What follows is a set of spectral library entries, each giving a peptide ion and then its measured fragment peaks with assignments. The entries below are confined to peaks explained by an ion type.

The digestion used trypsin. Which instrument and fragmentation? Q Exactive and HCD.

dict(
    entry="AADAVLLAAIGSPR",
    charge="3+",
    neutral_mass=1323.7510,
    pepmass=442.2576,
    peaks=[
    (115.087,0.22,"a2"),
    (143.081,0.17,"b2"),
    (143.117,0.06,"internal AV-CO"),
    (157.133,0.12,"internal LA-CO"),
    (171.112,0.06,"internal AV"),
    (175.119,0.10,"y1"),
    (185.128,0.07,"internal LA"),
    (187.071,0.05,"internal AD"),
    (199.180,0.03,"internal LL-CO"),
    (227.176,0.03,"internal LL"),
    (255.145,0.13,"y2-NH3"),
    (258.108,0.09,"b3"),
    (265.158,0.08,"y5++"),
    (272.171,0.06,"y2"),
    (284.196,0.04,"internal AVL"),
    (286.139,0.11,"internal DAV"),
    (329.145,0.09,"b4"),
    (329.184,0.02,"internal AIGS"),
    (357.175,0.04,"internal ADAV"),
    (359.204,0.09,"y3"),
    (398.214,0.09,"y4-H2O"),
    (399.224,0.06,"internal DAVL"),
    (416.225,1.00,"y4"),
    (428.213,0.13,"b5"),
    (529.309,0.41,"y5"),
    (541.297,0.22,"b6"),
    (600.345,0.32,"y6"),
    (654.382,0.15,"b7"),
    (671.382,0.29,"y7"),
    (725.416,0.09,"b8"),
    (784.465,0.10,"y8"),
    (897.552,0.06,"y9")
]
)
Match probability: 0.99

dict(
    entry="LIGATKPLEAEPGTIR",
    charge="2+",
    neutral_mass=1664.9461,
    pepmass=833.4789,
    peaks=[
    (175.119,0.25,"y1"),
    (199.180,0.12,"a2"),
    (242.150,0.08,"internal IGA"),
    (284.196,0.09,"b3"),
    (288.203,0.60,"y2"),
    (343.199,0.08,"internal IGAT"),
    (355.232,0.07,"b4"),
    (428.288,0.07,"a5"),
    (456.284,0.10,"b5"),
    (543.324,0.16,"y5"),
    (566.366,0.07,"b6-H2O"),
    (584.378,0.10,"b6"),
    (720.399,0.19,"y14++"),
    (743.407,0.09,"y7"),
    (967.512,0.11,"y9-H2O"),
    (1082.582,1.00,"y10")
]
)
Match probability: 0.99

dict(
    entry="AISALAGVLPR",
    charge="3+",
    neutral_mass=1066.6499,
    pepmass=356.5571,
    peaks=[
    (86.097,1.00,"imm. L/I"),
    (101.071,0.02,"internal AG-CO"),
    (129.066,0.02,"internal AG"),
    (129.102,0.14,"internal GV-CO"),
    (131.081,0.06,"internal SA-CO"),
    (136.590,0.03,"y2++"),
    (157.098,0.05,"internal GV"),
    (157.133,0.49,"a2"),
    (158.093,0.02,"y1-NH3"),
    (159.076,0.10,"internal SA"),
    (175.119,0.24,"y1"),
    (183.112,0.03,"internal IS-H2O"),
    (185.128,0.19,"b2"),
    (193.132,0.04,"y3++"),
    (201.123,0.05,"internal IS"),
    (211.144,0.03,"internal LP"),
    (228.134,0.06,"internal AGV"),
    (242.151,0.02,"internal LAG"),
    (254.149,0.09,"b3-H2O"),
    (255.145,0.13,"y2-NH3"),
    (272.172,0.46,"y2"),
    (313.187,0.02,"internal ALAG"),
    (315.202,0.02,"a4"),
    (325.186,0.15,"b4-H2O"),
    (343.197,0.15,"b4"),
    (368.230,0.02,"y3-NH3"),
    (385.255,0.44,"y3"),
    (428.288,0.03,"a5"),
    (456.282,0.05,"b5"),
    (484.325,0.11,"y4"),
    (541.345,0.43,"y5"),
    (584.337,0.03,"b7"),
    (612.382,0.28,"y6"),
    (725.468,0.05,"y7")
]
)
Match probability: 0.99

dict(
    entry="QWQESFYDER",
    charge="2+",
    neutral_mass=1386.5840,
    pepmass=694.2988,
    peaks=[
    (101.071,0.43,"a1"),
    (120.081,0.22,"imm. F"),
    (136.076,0.32,"imm. Y"),
    (175.119,0.57,"y1"),
    (287.152,0.29,"a2"),
    (298.116,0.25,"b2-NH3"),
    (304.161,0.88,"y2"),
    (315.143,0.17,"b2"),
    (419.191,0.20,"y3"),
    (426.176,0.34,"b3-NH3"),
    (582.251,0.27,"y4"),
    (685.291,1.00,"precursor-H2O++"),
    (729.317,0.22,"y5"),
    (816.344,0.59,"y6"),
    (945.392,0.54,"y7"),
    (1066.418,0.18,"b8-H2O"),
    (1073.450,0.48,"y8")
]
)
Match probability: 0.99